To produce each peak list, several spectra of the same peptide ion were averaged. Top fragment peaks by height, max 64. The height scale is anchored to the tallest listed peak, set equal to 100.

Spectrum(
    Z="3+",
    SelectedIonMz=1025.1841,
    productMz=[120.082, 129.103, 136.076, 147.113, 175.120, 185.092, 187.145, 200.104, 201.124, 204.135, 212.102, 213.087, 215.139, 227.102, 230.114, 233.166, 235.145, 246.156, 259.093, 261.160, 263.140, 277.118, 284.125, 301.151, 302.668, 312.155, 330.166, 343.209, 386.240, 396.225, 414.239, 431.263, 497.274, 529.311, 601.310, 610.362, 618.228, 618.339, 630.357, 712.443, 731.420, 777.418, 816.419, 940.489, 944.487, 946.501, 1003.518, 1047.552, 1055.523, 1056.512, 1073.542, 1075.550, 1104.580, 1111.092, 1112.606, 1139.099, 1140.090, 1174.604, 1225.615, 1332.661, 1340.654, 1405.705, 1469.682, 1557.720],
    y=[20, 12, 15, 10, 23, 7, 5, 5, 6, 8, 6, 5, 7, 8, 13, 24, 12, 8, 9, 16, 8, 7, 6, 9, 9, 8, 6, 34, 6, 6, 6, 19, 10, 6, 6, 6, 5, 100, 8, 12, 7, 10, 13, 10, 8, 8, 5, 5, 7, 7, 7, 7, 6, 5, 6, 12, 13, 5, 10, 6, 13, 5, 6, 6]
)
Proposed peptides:
* LRFGDPGVRLFETSENSLDYFTSVPAR	very likely
Modified residues: none
Chemical formula: C138H209N37O43
Calculated monoisotopic mass: 3072.5305 Da
Bond coverage: 8 of 26
Fragment ions: imm. F 120.08 | imm. Y 136.08 | y1 175.12 | y2 246.16 | y3 343.21 | y5 529.31 | y6 630.36 | y7 777.42 | y8 940.49 | y9 1055.52 | y9 isotope 1056.51 | b25-H2O++ 1405.71

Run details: Sample source (organism): Escherichia coli. How were the ions fragmented? By HCD.